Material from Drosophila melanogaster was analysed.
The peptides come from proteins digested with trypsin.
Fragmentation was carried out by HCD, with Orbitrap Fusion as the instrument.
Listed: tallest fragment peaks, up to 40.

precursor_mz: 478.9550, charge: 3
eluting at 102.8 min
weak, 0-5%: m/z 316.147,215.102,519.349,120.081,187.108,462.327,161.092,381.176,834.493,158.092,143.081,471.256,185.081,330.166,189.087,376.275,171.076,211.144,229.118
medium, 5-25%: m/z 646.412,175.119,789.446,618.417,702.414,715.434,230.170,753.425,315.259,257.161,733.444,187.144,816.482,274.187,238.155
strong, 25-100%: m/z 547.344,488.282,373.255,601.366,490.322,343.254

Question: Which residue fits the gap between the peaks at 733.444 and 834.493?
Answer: The gap is 101.049, which matches threonine (T), residue mass 101.048.

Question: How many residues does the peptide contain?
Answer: 11 residues long.

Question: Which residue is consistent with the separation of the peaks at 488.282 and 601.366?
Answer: Gap: 113.084 | Match: leucine or isoleucine (L/I) | Residue mass: 113.084

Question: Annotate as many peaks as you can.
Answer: 120.081 -> Imm-F | 158.092 -> y(1)-NH3 | 161.092 -> int(ST-CO) | 171.076 -> int(ST-H2O) | 175.119 -> y(1) | 187.108 -> int(VS) | 189.087 -> int(ST) | 215.102 -> int(DV) | 229.118 -> int(LD) | 230.170 -> whole tag | 257.161 -> y(2)-NH3 | 274.187 -> y(2) | 315.259 -> a(1) | 330.166 -> int(TLD) | 343.254 -> b(1) | 373.255 -> y(3) | 462.327 -> a(2) | 471.256 -> y(4)-NH3 | 488.282 -> y(4) | 490.322 -> b(2) | 519.349 -> a(3) | 547.344 -> b(3) | 601.366 -> y(5) | 618.417 -> a(4) | 646.412 -> b(4) | 702.414 -> y(6) | 715.434 -> b(5)-H2O | 733.444 -> b(5) | 789.446 -> y(7) | 816.482 -> b(6)-H2O | 834.493 -> b(6)

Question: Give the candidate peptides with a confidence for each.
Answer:
- (tmt)-LFGVSTLDVVR: confident